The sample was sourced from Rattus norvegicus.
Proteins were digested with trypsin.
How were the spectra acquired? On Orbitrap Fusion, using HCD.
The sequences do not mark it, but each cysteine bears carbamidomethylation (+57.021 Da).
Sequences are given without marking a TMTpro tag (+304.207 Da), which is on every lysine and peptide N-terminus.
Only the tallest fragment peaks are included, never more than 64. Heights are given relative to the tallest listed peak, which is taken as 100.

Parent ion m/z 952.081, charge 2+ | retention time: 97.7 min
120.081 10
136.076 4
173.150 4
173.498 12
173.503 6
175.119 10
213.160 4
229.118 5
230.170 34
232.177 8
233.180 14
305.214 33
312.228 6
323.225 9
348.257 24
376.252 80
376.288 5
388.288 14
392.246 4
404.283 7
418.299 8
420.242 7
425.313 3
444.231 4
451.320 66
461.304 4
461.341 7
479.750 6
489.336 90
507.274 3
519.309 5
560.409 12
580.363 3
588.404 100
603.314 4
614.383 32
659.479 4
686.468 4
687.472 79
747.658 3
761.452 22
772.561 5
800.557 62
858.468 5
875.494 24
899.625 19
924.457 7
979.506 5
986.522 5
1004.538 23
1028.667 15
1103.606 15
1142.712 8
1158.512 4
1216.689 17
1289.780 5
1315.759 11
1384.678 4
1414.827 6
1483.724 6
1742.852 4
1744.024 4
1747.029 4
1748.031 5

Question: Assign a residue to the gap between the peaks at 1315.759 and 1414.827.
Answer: That is a gap of 99.068, so it matches valine (V) (residue mass 99.068).

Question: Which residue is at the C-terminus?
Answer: Residue: lysine (K).

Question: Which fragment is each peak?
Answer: 120.081 -> imm(F), 136.076 -> imm(Y), 213.160 -> internal LV, 229.118 -> internal VE, 305.214 -> cleaved tag, 312.228 -> internal LVV, 348.257 -> a1, 376.252 -> b1, 425.313 -> internal LVVL, 451.320 -> y1, 461.341 -> a2, 489.336 -> b2, 560.409 -> a3, 588.404 -> b3, 614.383 -> y2, 659.479 -> a4, 687.472 -> b4, 761.452 -> y3, 772.561 -> a5, 800.557 -> b5, 858.468 -> y4-NH3, 875.494 -> y4, 899.625 -> b6, 986.522 -> y5-H2O, 1004.538 -> y5, 1028.667 -> b7, 1103.606 -> y6, 1142.712 -> b8, 1216.689 -> y7, 1289.780 -> b9, 1315.759 -> y8, 1414.827 -> y9

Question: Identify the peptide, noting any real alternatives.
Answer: ALVVLVENFYK - near certain, 99%

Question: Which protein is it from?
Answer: Protein S100-A16 (S100a16, A6J6N9), residues 11 to 21.